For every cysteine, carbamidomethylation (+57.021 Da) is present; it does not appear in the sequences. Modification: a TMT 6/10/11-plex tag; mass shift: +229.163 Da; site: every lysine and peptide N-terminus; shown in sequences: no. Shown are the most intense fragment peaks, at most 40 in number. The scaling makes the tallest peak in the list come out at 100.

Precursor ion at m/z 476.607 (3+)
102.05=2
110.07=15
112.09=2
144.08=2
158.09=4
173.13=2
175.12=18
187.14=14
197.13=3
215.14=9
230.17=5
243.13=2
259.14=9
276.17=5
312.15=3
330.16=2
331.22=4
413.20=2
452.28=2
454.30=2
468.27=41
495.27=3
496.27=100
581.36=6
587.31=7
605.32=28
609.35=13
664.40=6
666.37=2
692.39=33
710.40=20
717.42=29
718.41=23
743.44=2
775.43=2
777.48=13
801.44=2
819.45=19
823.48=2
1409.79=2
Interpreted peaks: 175.12 -> y1 +R; 276.17 -> y2 +T; 605.32 -> y5 +ESL; 718.41 -> y6 +L; 819.45 -> y7 +T; 496.27 -> b2 +EH; 609.35 -> b3 +L; 710.40 -> b4 +T; 823.48 -> b5 +L; 158.09 -> y1-17; 259.14 -> y2-17; 587.31 -> y5-18; 801.44 -> y7-18; 692.39 -> b4-18; 331.22 -> a1; 468.27 -> a2; 581.36 -> a3; 187.14 -> int(LT-28); 197.13 -> int(LT-18); 215.14 -> int(LT); 243.13 -> int(LE); 312.15 -> int(LES-18); 330.16 -> int(LES); 102.05 -> Imm-E; 110.07 -> Imm-H; 112.09 -> Imm-R-17; 230.17 -> tag ion
Candidate sequences:
* EHLTLESLTR (confidence 99%)
Mods: only the fixed ones; Molecular formula: C59[13C]4H107N16[15N]O20; Intensity explained: 85%; Cleavages seen: 6 of 9; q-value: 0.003; Protein's organism: Nematostella vectensis; Residues whose order the peaks leave open: E1-H2, E6-L8

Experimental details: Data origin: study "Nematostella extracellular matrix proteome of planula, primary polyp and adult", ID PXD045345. The material is from Nematostella vectensis. Recorded for this sample: material: decellularized mesoglea (extracellular matrix). Enzyme: trypsin. Analysis was carried out on Q Exactive.